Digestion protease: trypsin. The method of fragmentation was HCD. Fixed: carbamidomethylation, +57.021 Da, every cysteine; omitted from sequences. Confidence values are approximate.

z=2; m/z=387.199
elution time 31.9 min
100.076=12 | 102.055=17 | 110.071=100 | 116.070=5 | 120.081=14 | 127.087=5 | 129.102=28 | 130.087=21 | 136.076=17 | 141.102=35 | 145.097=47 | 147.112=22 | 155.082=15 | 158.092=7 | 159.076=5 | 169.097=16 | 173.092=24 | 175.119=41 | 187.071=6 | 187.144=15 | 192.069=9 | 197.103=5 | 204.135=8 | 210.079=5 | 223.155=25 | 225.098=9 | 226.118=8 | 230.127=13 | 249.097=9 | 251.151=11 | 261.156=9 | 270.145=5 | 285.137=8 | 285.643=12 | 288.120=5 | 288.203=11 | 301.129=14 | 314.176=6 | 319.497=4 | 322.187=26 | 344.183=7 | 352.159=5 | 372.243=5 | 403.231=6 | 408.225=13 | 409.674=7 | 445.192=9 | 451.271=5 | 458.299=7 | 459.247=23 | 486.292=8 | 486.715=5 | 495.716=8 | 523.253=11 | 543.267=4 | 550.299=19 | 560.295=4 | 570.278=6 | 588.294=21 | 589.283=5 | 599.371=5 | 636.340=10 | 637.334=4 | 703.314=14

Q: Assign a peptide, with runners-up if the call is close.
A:
1. HIDFGGK	very high, 99%

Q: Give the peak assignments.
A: y1 (147.11), y2 (204.14), y3 (261.16), y4 (408.23), y5 (523.25), y6 (636.34), b2 (251.15), y1-H2O (129.10), y1-NH3 (130.09), a2 (223.16), imm(H) (110.07), imm(F) (120.08)

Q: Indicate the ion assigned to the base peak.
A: The ion at m/z 110.071 is imm(H), corresponding to the immonium ion of histidine.

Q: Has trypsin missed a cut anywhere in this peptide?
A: There are none.

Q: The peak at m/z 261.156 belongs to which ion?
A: The ion y3 accounts for m/z 261.156: the last 3 residues (GGK), charge 1+.